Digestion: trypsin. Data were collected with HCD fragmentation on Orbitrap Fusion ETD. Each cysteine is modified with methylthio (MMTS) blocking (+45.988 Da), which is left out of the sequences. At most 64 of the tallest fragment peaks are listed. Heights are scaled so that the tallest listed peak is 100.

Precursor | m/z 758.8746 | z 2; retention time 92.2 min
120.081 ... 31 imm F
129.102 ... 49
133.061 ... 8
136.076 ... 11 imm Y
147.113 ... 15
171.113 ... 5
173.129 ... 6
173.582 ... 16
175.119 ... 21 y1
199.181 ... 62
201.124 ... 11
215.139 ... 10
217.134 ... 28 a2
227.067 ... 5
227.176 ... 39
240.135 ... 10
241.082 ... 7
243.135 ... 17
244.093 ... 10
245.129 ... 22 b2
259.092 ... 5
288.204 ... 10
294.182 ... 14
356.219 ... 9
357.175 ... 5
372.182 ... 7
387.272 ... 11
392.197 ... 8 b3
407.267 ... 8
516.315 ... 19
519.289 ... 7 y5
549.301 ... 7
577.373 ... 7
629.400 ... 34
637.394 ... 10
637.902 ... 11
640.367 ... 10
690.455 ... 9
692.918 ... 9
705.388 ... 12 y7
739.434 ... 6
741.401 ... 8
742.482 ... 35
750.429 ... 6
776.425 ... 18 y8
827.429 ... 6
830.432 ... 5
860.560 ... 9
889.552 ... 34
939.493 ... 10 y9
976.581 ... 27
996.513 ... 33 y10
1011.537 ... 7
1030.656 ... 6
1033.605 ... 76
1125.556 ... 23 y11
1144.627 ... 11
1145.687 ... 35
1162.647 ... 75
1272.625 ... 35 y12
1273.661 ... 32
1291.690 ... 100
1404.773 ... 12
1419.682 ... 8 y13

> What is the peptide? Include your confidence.
* PFFEGYASVLSGSR (prob. 99%)

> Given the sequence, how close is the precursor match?
The error is -0.8 ppm relative to the theoretical m/z of 758.8752.

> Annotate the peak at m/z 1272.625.
What appears at m/z 1272.625 is y12, namely the last 12 residues (FEGYASVLSGSR), charge 1+.

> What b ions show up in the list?
b2 and b3.

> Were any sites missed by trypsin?
It has none.